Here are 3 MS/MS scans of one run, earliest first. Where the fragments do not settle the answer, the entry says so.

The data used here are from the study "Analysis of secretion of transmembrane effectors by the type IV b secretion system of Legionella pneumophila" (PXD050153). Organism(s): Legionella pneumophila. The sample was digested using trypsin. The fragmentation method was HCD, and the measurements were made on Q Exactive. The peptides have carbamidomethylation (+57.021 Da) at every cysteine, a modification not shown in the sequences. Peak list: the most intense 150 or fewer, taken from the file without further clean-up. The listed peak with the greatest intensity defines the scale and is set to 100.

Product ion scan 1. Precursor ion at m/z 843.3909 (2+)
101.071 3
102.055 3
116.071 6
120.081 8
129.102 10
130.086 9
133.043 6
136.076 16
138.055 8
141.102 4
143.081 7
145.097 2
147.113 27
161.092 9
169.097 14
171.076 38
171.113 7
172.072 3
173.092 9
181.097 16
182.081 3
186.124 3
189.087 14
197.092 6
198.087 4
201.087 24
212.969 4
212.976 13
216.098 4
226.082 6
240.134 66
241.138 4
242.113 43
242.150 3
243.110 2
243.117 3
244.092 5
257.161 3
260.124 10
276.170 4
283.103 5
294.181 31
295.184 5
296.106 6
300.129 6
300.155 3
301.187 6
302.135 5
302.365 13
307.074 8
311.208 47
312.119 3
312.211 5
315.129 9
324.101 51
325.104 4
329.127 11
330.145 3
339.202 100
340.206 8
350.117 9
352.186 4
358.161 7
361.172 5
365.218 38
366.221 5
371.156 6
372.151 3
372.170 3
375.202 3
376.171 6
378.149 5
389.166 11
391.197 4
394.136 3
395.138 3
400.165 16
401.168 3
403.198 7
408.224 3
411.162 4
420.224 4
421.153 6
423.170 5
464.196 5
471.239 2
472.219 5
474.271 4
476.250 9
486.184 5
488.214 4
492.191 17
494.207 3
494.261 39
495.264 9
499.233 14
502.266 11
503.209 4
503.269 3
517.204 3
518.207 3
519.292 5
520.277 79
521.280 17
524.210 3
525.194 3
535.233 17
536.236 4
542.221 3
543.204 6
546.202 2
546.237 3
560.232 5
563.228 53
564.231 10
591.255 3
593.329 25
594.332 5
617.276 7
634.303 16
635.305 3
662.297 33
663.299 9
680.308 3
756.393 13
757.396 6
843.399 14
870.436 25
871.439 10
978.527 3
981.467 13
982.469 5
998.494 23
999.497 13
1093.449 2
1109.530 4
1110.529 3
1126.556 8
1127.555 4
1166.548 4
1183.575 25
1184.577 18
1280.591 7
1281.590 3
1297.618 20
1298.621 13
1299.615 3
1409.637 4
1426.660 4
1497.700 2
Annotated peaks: none made
Candidate: unassigned

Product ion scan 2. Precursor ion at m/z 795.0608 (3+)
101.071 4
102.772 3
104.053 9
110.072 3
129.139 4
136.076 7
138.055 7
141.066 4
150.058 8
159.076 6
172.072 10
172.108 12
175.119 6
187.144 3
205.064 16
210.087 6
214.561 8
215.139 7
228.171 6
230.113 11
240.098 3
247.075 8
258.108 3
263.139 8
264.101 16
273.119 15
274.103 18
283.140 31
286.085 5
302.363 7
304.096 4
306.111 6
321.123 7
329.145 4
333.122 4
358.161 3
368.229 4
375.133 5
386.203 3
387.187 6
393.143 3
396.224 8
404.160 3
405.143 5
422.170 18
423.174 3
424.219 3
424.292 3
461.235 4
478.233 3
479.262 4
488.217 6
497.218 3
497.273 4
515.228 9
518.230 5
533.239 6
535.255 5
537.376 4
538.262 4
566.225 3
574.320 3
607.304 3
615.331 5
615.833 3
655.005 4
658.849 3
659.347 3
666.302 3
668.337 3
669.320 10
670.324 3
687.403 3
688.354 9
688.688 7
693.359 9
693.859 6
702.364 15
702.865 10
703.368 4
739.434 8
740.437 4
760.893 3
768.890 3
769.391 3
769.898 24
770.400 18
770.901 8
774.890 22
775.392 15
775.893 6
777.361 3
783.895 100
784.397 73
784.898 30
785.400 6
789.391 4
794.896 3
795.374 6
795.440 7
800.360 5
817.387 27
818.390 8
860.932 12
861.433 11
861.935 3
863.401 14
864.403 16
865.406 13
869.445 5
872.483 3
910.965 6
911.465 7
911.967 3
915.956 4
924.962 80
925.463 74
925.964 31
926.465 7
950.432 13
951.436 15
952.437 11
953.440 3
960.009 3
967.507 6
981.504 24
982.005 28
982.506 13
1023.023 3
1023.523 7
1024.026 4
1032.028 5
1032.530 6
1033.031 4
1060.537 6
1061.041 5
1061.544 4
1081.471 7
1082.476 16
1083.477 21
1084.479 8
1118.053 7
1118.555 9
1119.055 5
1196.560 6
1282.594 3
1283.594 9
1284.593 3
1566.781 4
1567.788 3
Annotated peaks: none made
Candidate: no confident match

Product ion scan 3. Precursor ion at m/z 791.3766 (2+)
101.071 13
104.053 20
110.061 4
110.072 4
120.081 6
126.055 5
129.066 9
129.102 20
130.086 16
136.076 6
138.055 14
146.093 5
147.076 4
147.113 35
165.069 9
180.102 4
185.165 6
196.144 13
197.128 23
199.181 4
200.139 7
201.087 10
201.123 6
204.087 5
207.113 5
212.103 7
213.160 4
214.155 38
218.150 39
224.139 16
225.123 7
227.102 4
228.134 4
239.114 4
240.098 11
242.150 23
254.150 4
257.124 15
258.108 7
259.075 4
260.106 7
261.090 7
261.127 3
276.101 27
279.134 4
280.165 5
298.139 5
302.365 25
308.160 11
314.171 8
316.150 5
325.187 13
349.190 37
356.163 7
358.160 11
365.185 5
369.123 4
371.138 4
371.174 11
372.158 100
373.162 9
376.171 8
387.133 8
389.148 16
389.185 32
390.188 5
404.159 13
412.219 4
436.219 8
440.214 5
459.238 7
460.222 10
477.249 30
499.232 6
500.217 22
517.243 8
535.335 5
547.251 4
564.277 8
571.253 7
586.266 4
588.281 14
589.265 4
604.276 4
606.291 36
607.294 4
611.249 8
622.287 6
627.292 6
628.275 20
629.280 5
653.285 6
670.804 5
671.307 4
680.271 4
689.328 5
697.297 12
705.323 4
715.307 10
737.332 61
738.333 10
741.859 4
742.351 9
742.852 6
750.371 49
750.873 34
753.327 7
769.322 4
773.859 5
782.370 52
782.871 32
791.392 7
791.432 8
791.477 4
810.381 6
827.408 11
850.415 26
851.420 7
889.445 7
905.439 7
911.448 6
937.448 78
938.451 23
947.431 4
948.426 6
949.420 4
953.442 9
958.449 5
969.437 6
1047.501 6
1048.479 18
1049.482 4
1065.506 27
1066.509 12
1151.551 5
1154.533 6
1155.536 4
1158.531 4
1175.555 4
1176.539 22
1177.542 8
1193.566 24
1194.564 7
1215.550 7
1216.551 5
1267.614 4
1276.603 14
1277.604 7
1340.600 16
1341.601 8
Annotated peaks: none made
Candidate: unknown